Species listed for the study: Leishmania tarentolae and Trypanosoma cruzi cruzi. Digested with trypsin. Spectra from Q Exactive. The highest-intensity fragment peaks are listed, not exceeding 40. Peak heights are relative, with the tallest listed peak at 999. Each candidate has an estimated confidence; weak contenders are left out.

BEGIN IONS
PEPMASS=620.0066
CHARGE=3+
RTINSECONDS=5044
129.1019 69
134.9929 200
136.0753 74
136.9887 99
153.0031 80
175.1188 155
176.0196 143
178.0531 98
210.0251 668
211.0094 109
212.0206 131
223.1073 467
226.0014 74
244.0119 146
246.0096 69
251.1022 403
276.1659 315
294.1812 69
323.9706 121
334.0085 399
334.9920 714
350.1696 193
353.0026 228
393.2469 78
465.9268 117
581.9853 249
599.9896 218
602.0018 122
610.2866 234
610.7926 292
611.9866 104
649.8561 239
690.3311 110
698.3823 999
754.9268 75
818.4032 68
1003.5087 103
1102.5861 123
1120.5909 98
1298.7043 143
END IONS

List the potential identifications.
SYVLPPVVGKQPTTDTR
Match confidence: 0.99
Not ruled out: none

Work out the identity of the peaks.
175.1188: y1
276.1659: y2
818.4032: y7
1003.5087: y9
1102.5861: y10
1298.7043: y12
649.8561: y12^2
698.3823: y13^2
754.9268: y14^2
251.1022: b2
350.1696: b3
223.1073: a2
294.1812: int. PPV
393.2469: int. PPVV
136.0753: Imm-Y